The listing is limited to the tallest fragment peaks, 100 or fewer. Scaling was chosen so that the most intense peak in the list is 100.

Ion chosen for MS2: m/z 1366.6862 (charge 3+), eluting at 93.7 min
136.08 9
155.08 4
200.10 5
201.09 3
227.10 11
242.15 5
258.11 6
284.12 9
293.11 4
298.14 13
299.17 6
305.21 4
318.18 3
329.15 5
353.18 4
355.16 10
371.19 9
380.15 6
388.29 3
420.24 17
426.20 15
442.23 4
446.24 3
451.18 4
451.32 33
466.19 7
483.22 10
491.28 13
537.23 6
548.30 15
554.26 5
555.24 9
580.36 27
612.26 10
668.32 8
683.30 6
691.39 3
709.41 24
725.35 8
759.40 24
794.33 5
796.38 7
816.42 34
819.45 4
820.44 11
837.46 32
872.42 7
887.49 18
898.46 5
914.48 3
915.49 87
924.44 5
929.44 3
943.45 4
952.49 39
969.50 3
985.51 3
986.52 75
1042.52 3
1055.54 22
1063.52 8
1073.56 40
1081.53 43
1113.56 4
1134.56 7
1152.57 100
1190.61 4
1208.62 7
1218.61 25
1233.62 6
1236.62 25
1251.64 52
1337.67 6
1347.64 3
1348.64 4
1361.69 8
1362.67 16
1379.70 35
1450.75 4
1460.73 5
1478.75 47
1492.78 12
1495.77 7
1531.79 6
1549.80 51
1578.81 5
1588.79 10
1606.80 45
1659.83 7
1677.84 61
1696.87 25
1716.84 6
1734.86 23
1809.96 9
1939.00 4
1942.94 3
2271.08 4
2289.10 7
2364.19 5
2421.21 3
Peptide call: [TMTpro]-DAGPNGVASYELQAGPEAQELFGLQVAEDQEEK[TMTpro], probability 99%
PTMs: a TMTpro tag on the N-terminus and a TMTpro tag on K33
Formula: C166[13C]14H279N41[15N]4O63
Calculated mass: 4097.0362 Da
Intensity explained: 92%
Order not shown by the fragments: P4-N5, E11-L12, P16-Q19
Fragment assignments: y(1) = 451.32, y(2) = 580.36, y(3) = 709.41, y(4) = 837.46, y(5) = 952.49, y(6) = 1081.53, y(7) = 1152.57, y(8) = 1251.64, y(9) = 1379.70, y(10) = 1492.78, y(11) = 1549.80, y(12) = 1696.87, y(13) = 1809.96, y(14) = 1939.00, y(18) = 2364.19, y(19) = 2421.21, b(1) = 420.24, b(2) = 491.28, b(3) = 548.30, b(5) = 759.40, b(6) = 816.42, b(7) = 915.49, b(8) = 986.52, b(9) = 1073.56, b(10) = 1236.62, b(12) = 1478.75, b(13) = 1606.80, b(14) = 1677.84, b(15) = 1734.86, b(20) = 2289.10, y(3)-18 = 691.39, y(4)-18 = 819.45, y(4)-17 = 820.44, y(6)-18 = 1063.52, y(7)-18 = 1134.56, y(8)-18 = 1233.62, y(9)-18 = 1361.69, y(9)-17 = 1362.67, y(11)-18 = 1531.79, b(7)-17 = 898.46, b(8)-17 = 969.50, b(9)-18 = 1055.54, b(10)-18 = 1218.61, b(11)-18 = 1347.64, b(11)-17 = 1348.64, b(12)-18 = 1460.73, b(13)-18 = 1588.79, b(14)-18 = 1659.83, b(15)-18 = 1716.84, b(17)-18 = 1942.94, b(20)-18 = 2271.08, a(7) = 887.49, a(10) = 1208.62, a(12) = 1450.75, a(13) = 1578.81, internal GP = 155.08, internal QA = 200.10, internal EA = 201.09, internal PE = 227.10, internal LQ = 242.15, internal QE = 258.11, internal GPE = 284.12, internal YE = 293.11, internal PEA = 298.14, internal GLQ = 299.17, internal LFG = 318.18, internal EAQ = 329.15, internal ELQ-18 = 353.18, internal AGPE = 355.16, internal ELQ = 371.19, internal SYE = 380.15, internal PEAQ = 426.20, internal ELQA = 442.23, internal FGLQ = 446.24, internal ASYE = 451.18, internal PEAQE = 555.24, internal PEAQEL = 668.32, imm(Y) = 136.08, cleaved tag = 305.21

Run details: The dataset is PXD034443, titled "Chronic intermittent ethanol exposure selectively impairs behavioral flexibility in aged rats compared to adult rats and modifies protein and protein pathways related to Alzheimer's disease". Sample species: Rattus norvegicus. Conditions of this sample: material: hippocampus; time: aged (70 weeks old at start); tmt mix: ethanol gavage and water gavage rats; fraction: 13. The protease used was trypsin. The instrument in this experiment was Q Exactive HF.